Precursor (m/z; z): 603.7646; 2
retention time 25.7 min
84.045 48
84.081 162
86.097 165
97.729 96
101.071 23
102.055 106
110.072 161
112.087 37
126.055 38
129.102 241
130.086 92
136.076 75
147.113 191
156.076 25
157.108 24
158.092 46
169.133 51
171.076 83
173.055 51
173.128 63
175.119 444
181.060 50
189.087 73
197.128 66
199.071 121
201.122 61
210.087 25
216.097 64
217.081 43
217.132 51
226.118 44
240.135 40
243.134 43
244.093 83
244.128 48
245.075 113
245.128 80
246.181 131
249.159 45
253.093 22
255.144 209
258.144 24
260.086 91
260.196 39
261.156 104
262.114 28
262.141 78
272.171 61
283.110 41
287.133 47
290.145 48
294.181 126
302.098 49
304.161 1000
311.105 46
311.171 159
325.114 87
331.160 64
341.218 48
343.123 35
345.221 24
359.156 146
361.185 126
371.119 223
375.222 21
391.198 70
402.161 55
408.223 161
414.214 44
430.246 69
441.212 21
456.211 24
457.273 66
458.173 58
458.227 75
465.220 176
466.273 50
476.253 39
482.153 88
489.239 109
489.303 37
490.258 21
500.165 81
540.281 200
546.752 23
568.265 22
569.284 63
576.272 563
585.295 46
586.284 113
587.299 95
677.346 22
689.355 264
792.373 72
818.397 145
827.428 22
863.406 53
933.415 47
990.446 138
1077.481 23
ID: ESGDELSQADR
ID confidence: 99%
Not ruled out: n/a
PTMs: none; Chemical formula: C46H75N15O23; Calculated mass: 1205.5160 Da; Matched intensity: 33%; Protein: Dystonin (Dst, Q91ZU6)
Ion assignments: 175.119 -> y1; 290.145 -> y2; 361.185 -> y3; 489.239 -> y4; 576.272 -> y5; 689.355 -> y6; 818.397 -> y7; 933.415 -> y8; 990.446 -> y9; 1077.481 -> y10; 217.081 -> b2; 157.108 -> y1-H2O; 158.092 -> y1-NH3; 199.071 -> b2-H2O; 371.119 -> b4-H2O; 500.165 -> b5-H2O; 102.055 -> a1; 189.087 -> a2; 260.086 -> internal SGD; 287.133 -> internal SQA; 302.098 -> internal GDE; 402.161 -> internal SQAD; 84.045 -> imm. E-H2O; 86.097 -> imm. L/I; 101.071 -> imm. Q; 112.087 -> imm. R-NH3

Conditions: Organism: Mus musculus. Recorded for this sample: material: whole brain; genotype: wild type (Grb2 fl/fl control). Enzyme used for proteolysis: trypsin. The peptide ions were fragmented by HCD; the mass spectrometer was Q Exactive Plus.